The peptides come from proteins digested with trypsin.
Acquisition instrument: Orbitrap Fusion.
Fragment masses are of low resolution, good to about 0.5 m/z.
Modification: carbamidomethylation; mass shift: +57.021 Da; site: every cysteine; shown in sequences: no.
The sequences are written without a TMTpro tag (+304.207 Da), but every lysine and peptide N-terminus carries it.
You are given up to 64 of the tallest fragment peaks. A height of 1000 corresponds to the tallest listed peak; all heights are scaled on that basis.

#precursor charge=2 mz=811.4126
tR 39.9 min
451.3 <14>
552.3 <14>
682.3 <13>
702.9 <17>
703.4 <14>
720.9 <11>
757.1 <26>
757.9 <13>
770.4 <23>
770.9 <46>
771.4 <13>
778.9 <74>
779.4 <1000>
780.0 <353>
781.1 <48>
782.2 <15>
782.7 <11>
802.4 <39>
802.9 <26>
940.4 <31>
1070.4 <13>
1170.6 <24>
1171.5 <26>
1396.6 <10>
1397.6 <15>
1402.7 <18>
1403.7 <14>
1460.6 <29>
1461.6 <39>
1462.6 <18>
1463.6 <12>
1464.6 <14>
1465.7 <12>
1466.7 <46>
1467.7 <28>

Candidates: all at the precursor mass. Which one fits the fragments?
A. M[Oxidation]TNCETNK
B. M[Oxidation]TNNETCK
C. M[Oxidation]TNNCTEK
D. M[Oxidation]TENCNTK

M[Oxidation]TENCNTK, labeled D.

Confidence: 98%
Marked peaks: 451.3 -> y1; 552.3 -> y2; 682.3 -> b3; 779.4 -> b4-NH3; 802.4 -> p-H2O^2; 940.4 -> y5; 1170.6 -> y7; 1171.5 -> b7